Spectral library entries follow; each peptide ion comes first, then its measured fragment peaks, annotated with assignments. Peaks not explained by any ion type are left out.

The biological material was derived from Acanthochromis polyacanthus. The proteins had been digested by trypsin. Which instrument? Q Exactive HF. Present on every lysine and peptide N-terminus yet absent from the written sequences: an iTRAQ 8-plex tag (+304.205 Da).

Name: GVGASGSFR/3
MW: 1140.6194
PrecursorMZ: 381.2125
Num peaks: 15
158.093 6 y1-NH3
175.119 21 y1
268.135 5 y5-H2O²⁺
305.210 7 intact tag
362.232 100 b1
409.220 7 y3
433.307 8 a2
461.297 13 b2
466.240 5 y4
518.321 9 b3
535.263 5 y5-H2O
553.273 9 y5
606.297 5 y6-H2O
663.321 20 y7-H2O
681.332 8 y7
Confidence: firm

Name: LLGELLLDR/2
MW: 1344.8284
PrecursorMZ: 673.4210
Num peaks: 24
102.056 2 immonium E
112.087 7 immonium R-NH3
157.109 3 y1-H2O
158.092 11 y1-NH3
175.119 100 y1
227.174 3 int. LL
273.119 7 y2-NH3
290.147 3 y2
300.155 8 int. LGE
386.203 3 y3-NH3
390.300 12 a1
403.228 2 y3
413.239 7 int. LGEL
418.294 57 b1
516.311 3 y4
531.378 13 b2
588.400 3 b3
629.391 12 y5
717.439 15 b4
815.462 27 y7
830.524 10 b5
928.546 42 y8
943.602 7 b6
1171.720 2 b8
Confidence: firm